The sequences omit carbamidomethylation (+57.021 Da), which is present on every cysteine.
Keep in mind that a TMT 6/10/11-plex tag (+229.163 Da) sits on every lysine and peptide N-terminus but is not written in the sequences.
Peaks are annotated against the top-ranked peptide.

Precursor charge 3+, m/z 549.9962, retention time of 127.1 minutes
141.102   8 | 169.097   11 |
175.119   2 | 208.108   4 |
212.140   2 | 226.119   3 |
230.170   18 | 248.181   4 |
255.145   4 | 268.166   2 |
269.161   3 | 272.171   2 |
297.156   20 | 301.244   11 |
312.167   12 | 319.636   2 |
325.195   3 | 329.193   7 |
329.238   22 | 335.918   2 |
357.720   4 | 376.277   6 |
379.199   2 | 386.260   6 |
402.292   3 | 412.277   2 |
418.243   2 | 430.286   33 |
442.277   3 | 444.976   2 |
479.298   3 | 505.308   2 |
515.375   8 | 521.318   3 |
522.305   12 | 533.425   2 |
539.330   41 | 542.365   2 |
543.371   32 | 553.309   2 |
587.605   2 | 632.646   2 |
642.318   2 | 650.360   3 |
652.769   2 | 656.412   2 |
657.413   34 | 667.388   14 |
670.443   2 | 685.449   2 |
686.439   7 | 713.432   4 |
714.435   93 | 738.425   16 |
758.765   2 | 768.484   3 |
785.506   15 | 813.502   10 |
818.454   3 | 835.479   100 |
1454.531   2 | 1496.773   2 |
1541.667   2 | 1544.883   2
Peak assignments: 141.10 [internal-PA-CO] | 169.10 [internal-PA] | 175.12 [y1] | 226.12 [internal-QP] | 230.17 [whole tag] | 255.15 [y2-NH3] | 268.17 [internal-VPA] | 272.17 [y2] | 297.16 [internal-PAQ] | 301.24 [a1] | 312.17 [y3-NH3] | 329.19 [y3] | 329.24 [b1] | 402.29 [a2] | 412.28 [b2-H2O] | 418.24 [y8++] | 430.29 [b2] | 442.28 [y4] | 515.38 [a3] | 522.31 [y5-NH3] | 539.33 [y5] | 543.37 [b3] | 553.31 [y11++] | 650.36 [y6-NH3] | 657.41 [b4] | 667.39 [y6] | 686.44 [a5] | 714.44 [b5] | 738.43 [y7] | 785.51 [a6] | 813.50 [b6] | 818.45 [y8-NH3] | 835.48 [y8]
Leading candidate: VTLNGVPAQPLGPR
Confidence: confident
Theoretical neutral mass: 1646.9671 Da | Precursor error: -0.2 ppm | Share of listed intensity explained: 87% | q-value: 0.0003 | From protein: Intercellular adhesion molecule 1 (ICAM1, P05362) | Protein's organism: Homo sapiens | Precursor neutral mass: 1646.967 Da | Order not shown by the fragments: none

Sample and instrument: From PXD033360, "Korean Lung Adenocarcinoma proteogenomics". The sample is from Homo sapiens. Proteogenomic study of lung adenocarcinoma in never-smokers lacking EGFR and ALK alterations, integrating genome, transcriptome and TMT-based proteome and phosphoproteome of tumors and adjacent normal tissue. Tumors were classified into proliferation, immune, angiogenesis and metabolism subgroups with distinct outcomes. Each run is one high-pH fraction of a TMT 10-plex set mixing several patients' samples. Experimental condition: material: lung tissue; clinical group: never-smoker lung adenocarcinoma without EGFR or ALK alteration; extract: tryptic peptides, high-pH reversed-phase fraction, global proteome; fraction: 12. Protease for the digest: trypsin. Spectra were recorded on Q Exactive using HCD fragmentation.